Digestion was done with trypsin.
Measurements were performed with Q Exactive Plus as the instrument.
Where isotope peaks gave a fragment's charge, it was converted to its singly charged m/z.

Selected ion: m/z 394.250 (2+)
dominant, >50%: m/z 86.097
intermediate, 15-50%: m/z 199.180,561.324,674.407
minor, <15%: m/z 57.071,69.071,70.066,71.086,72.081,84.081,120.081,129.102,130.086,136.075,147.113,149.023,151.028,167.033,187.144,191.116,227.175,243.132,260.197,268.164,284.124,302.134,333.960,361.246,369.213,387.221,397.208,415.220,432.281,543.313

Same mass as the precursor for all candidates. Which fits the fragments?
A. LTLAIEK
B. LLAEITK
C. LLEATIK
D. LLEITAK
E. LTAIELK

Which one? C, LLEATIK.

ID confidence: 0.95
Matched peaks:
| m/z | ion |
|---|---|
| 84.081 | Imm-K-NH3 |
| 86.097 | Imm-L/I |
| 129.102 | y1-H2O |
| 130.086 | y1-NH3 |
| 147.113 | y1 |
| 199.180 | a2 |
| 227.175 | b2 |
| 243.132 | LE internal |
| 260.197 | y2 |
| 284.124 | EAT-H2O internal |
| 302.134 | EAT internal |
| 361.246 | y3 |
| 415.220 | LEAT internal |
| 432.281 | y4 |
| 543.313 | y5-H2O |
| 561.324 | y5 |
| 674.407 | y6 |